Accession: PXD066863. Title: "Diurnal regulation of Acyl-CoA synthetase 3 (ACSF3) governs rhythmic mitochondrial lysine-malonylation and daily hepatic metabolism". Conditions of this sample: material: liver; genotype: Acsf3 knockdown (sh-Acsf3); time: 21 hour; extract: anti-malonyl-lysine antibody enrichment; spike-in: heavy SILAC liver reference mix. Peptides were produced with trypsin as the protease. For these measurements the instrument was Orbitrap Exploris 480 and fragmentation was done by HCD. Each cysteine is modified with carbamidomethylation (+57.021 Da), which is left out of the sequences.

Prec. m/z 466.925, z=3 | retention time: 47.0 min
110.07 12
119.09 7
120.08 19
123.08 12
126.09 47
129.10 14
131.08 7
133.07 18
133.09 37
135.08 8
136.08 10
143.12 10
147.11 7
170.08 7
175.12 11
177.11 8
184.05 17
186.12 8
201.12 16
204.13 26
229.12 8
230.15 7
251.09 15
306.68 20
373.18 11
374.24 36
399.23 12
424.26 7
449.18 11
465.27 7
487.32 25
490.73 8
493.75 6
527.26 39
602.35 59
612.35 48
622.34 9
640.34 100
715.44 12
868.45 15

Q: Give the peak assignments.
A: 640.34 b6 | 612.35 a6 | 527.26 b5 | 204.13 y2 | 868.45 b8 | 129.10 y1-H2O | 399.23 internal-GLLD | 373.18 b3 | 622.34 b6-H2O | 186.12 y2-H2O | 465.27 y8++ | 147.11 y1

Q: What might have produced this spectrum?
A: TDRPGLLDLK[Malonyl]GK
Confidence in the match: 90%
Close rivals: none

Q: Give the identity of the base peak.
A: m/z: 640.34 | Ion: b6 | Description: the first 6 residues (TDRPGL), charge 1+

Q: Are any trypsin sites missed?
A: None were missed.

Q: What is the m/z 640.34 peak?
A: m/z 640.34 is assigned as b6, that is, the first 6 residues (TDRPGL), charge 1+.

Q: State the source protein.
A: Acyl-CoA-binding protein (Dbi, P31786), residues 42 to 53.